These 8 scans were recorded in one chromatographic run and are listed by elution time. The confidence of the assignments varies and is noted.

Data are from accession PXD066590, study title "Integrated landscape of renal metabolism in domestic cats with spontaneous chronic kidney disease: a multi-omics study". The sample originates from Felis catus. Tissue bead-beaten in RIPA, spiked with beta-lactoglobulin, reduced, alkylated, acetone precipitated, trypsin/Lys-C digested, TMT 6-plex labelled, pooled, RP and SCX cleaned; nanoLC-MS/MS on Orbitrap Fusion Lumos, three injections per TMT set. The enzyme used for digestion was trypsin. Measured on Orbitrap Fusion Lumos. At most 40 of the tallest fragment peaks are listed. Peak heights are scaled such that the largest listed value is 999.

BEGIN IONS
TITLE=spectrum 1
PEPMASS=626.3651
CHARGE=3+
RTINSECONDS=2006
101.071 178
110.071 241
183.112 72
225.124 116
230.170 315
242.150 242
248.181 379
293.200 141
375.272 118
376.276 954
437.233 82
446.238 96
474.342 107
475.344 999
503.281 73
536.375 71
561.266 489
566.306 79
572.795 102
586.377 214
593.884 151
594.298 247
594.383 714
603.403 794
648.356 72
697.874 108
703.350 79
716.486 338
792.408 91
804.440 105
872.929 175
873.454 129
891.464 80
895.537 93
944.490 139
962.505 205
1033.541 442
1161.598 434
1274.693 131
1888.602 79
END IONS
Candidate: LQQSHPLSAAQIQVK(tmt)
Conf.: high
Mass error: +0.1 ppm
Protein: Spectrin alpha, non-erythrocytic 1 (SPTAN1, A0ABI8AFI9)
Organism: Felis catus
Neutral mass: 1876.073 Da
Annotated peaks: {"immonium Q": 101.071, "immonium H": 110.071, "b2-17": 225.124, "tag ion": 230.170, "b2": 242.150, "y1": 376.276, "b8-18^2+": 437.233, "b8^2+": 446.238, "y2": 475.344, "a5": 566.306, "b11-17^2+": 572.795, "y3-17": 586.377, "b5": 594.298, "y3": 603.403, "y4": 716.486, "b7": 804.440, "b8-18": 873.454, "b8": 891.464, "b9-18": 944.490, "b9": 962.505, "b10": 1033.541, "b11": 1161.598, "b12": 1274.693}

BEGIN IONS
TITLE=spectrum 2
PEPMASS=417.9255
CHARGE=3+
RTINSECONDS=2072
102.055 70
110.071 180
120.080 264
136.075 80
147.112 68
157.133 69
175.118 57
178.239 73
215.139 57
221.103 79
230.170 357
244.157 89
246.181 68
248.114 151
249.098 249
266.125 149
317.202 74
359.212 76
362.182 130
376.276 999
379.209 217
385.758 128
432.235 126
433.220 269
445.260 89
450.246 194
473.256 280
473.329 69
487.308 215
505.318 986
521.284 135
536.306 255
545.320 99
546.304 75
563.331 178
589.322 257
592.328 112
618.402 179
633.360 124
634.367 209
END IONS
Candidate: QHIALALEK(tmt)
Conf.: high
Mass error: -0.2 ppm
Protein: MICOS complex subunit MIC60 (IMMT, A0ABI7VZU1)
Organism: Felis catus
Neutral mass: 1250.755 Da
Annotated peaks: {"immonium E": 102.055, "immonium H": 110.071, "tag ion": 230.170, "y2-18^2+": 244.157, "b2-18": 248.114, "b2-17": 249.098, "b2": 266.125, "b3-17": 362.182, "y1": 376.276, "b3": 379.209, "b4-18": 432.235, "b4-17": 433.220, "b4": 450.246, "y2-18": 487.308, "y2": 505.318, "b5-18": 545.320, "b5-17": 546.304, "b5": 563.331, "y3": 618.402, "b6": 634.367}

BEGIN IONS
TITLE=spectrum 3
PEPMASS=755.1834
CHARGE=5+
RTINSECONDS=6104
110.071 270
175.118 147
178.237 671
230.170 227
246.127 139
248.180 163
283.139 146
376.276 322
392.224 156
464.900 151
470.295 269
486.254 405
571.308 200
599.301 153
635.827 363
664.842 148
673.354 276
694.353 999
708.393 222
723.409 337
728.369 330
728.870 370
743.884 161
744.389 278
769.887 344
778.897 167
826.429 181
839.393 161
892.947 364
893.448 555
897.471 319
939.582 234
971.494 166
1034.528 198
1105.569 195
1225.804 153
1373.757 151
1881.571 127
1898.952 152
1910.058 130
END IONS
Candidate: (tmt)-IETSSSHVAEGQTLDLNC(cam)IVPGQAHAQVTWHR via the M+1 peak
Conf.: fairly high
Protein: Heparan sulfate proteoglycan 2 (HSPG2, A0ABI8AJX6)
Organism: Felis catus
Neutral mass: 3770.881 Da (M+1 peak)
Annotated peaks: {"immonium H": 110.071, "y1": 175.118, "tag ion": 230.170, "internal PGQ": 283.139, "b7^2+": 486.254, "b9^2+": 571.308, "y4": 599.301, "b10^2+": 635.827, "y12^2+": 694.353, "b12^2+": 728.369, "b12^2+ 13C": 728.870, "y13^2+": 743.884, "y13^2+ 13C": 744.389, "b13-18^2+": 769.887, "b13^2+": 778.897, "y6": 826.429, "b15^2+": 892.947, "b15^2+ 13C": 893.448, "y7": 897.471, "b7": 971.494, "y8": 1034.528, "y9": 1105.569}

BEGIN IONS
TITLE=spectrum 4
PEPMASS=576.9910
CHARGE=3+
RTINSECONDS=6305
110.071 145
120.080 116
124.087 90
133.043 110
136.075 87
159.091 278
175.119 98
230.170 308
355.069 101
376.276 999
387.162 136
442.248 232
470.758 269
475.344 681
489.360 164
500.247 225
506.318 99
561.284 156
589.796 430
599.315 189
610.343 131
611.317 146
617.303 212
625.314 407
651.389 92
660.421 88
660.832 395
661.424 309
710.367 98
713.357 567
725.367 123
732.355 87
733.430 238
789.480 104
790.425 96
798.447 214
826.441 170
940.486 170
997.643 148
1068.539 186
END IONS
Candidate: RDDLVNINQWVK(tmt)
Conf.: high
Mass error: -0.6 ppm
Protein: Serpin domain-containing protein (SERPINF2, A0ABI8AJH7)
Organism: Felis catus
Neutral mass: 1727.951 Da
Annotated peaks: {"immonium W": 159.091, "tag ion": 230.170, "y1": 376.276, "b3": 387.162, "y2": 475.344, "b4": 500.247, "b5": 599.315, "y3": 661.424, "b6": 713.357, "y4": 789.480, "a7": 798.447, "b7": 826.441, "b8": 940.486, "b9": 1068.539}

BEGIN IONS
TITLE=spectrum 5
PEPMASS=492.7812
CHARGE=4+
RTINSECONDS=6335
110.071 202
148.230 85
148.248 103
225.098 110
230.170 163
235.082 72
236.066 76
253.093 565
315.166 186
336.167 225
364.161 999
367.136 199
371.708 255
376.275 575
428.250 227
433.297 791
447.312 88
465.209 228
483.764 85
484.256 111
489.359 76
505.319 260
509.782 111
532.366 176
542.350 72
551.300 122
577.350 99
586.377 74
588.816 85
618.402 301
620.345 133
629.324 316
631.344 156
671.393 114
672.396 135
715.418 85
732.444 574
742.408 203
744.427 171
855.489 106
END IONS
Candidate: (tmt)-FDHILYTGSTAVGK(tmt) via the M+1 peak
Conf.: high
Protein: Aldehyde dehydrogenase (ALDH3A2, A0ABI7XY13)
Organism: Felis catus
Neutral mass: 1967.096 Da (M+1 peak)
Annotated peaks: {"immonium H": 110.071, "tag ion": 230.170, "b3^2+": 315.166, "b4^2+": 371.708, "y1": 376.275, "b5^2+": 428.250, "y2": 433.297, "b6^2+": 509.782, "y3": 532.366, "b7-18^2+": 551.300, "y4-17": 586.377, "b8^2+": 588.816, "b3": 629.324, "b4": 742.408, "b5": 855.489}

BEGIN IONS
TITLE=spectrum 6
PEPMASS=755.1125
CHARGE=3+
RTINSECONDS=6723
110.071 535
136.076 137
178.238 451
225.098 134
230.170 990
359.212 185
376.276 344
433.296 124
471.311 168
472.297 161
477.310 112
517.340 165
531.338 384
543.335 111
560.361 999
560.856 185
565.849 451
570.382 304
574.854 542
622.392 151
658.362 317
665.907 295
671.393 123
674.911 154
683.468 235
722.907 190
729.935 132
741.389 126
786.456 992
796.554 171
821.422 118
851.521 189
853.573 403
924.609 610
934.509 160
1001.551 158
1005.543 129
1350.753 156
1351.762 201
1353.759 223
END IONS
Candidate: (tmt)-LQVLLGAHSLSQPEPSK(tmt) via the M+1 peak
Conf.: high
Protein: Complement factor D (MPP2, A0ABI8A755)
Organism: Felis catus
Neutral mass: 2262.316 Da (M+1 peak)
Annotated peaks: {"immonium H": 110.071, "internal HS": 225.098, "tag ion": 230.170, "y1": 376.276, "b2": 471.311, "b8^2+": 531.338, "y3-17": 543.335, "y3": 560.361, "b9-18^2+": 565.849, "b3": 570.382, "b9^2+": 574.854, "b10-18^2+": 622.392, "b11-18^2+": 665.907, "y4-18": 671.393, "b11^2+": 674.911, "b4": 683.468, "b12-18^2+": 729.935, "y5": 786.456, "b5": 796.554, "b6": 853.573, "b7": 924.609, "y7": 1001.551}

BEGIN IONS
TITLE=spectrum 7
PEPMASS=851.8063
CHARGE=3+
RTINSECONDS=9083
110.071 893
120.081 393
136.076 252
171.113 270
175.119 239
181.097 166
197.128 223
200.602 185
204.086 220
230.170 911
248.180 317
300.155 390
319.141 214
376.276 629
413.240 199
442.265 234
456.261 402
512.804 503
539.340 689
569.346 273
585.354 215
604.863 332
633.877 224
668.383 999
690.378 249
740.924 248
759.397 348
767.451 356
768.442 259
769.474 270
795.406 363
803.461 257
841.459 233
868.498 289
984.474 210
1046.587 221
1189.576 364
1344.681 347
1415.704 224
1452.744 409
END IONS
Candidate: (tmt)-RPGLEELLAGVDSNLAELEAAR via the M+1 peak
Conf.: medium
Neutral mass: 2552.397 Da (M+1 peak)
Annotated peaks: {"y1": 175.119, "tag ion": 230.170, "b6^2+": 456.261, "b7^2+": 512.804, "b8^2+": 569.346, "b9^2+": 604.863, "y7": 759.397, "y13": 1344.681, "y14": 1415.704}

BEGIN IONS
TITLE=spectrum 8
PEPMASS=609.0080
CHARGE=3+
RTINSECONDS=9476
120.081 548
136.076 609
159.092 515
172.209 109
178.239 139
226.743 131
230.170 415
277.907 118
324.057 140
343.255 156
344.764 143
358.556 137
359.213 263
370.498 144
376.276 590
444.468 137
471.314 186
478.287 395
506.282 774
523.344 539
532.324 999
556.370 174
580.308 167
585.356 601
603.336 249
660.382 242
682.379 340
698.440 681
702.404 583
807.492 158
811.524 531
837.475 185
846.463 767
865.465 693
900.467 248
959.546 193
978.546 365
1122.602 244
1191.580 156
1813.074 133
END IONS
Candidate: (tmt)-EFPVYLWQPFLR via the M+1 peak
Conf.: high
Protein: Niban 1/2/3 domain-containing protein (NIBAN1, A0ABI7WMA9)
Organism: Felis catus
Neutral mass: 1824.002 Da (M+1 peak)
Annotated peaks: {"immonium F": 120.081, "immonium Y": 136.076, "immonium W": 159.092, "tag ion": 230.170, "b1": 359.213, "a2": 478.287, "b2": 506.282, "y4": 532.324, "b3": 603.336, "y5": 660.382, "b4": 702.404, "a5": 837.475, "y6": 846.463, "b5": 865.465, "y7": 959.546, "b6": 978.546, "y8": 1122.602}